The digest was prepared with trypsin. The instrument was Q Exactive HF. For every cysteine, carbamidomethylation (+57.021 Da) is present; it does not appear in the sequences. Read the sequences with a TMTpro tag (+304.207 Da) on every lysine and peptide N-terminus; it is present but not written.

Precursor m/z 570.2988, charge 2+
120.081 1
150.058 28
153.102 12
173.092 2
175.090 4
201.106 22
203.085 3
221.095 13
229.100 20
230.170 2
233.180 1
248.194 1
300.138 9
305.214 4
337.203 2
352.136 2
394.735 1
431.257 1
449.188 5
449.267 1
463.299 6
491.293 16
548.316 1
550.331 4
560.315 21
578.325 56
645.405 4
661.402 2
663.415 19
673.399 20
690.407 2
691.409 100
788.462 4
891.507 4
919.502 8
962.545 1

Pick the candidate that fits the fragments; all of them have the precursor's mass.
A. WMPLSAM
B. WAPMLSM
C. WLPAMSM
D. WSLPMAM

Candidate D.

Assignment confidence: very high
Fragment matches: 150.058 -> y1, 201.106 -> int PM-CO, 203.085 -> y2-H2O, 221.095 -> y2, 229.100 -> int PM, 300.138 -> int PMA, 305.214 -> whole tag, 352.136 -> y3, 449.188 -> y4, 463.299 -> a1, 491.293 -> b1, 550.331 -> a2, 560.315 -> b2-H2O, 578.325 -> b2, 663.415 -> a3, 673.399 -> b3-H2O, 691.409 -> b3, 788.462 -> b4, 891.507 -> a5, 919.502 -> b5